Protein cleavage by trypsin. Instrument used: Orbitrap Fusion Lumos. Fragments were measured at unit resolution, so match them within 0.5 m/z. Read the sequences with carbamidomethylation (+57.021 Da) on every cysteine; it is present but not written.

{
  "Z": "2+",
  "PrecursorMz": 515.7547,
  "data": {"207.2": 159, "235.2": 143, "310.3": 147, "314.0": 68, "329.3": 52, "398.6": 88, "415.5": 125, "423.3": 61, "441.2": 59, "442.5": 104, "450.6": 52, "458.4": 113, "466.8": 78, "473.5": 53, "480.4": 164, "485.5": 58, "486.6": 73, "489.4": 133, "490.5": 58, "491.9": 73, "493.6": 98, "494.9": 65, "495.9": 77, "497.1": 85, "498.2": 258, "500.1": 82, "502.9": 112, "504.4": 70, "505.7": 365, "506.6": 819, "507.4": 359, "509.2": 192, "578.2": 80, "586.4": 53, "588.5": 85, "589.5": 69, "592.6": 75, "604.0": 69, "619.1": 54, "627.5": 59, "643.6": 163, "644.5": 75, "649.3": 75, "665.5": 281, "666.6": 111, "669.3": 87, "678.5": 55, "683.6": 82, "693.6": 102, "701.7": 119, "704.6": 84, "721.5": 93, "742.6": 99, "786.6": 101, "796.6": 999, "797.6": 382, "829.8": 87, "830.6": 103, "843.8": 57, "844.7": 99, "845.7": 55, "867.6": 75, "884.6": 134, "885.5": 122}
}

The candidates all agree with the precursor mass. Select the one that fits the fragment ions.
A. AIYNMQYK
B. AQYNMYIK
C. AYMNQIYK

AYMNQIYK, candidate C. How many b and y ions match? 6 for A, 3 for B and 9 for C.

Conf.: 0.98
Identified fragments:
ion	m/z
a2	207.2
b2	235.2
y2	310.3
y3	423.3
b4 or y7^2	480.4
p-H2O^2	506.6
y5	665.5
y5 isotope	666.6
b6	721.5
y6	796.6
y6 isotope	797.6
b7-NH3	867.6
b7	884.6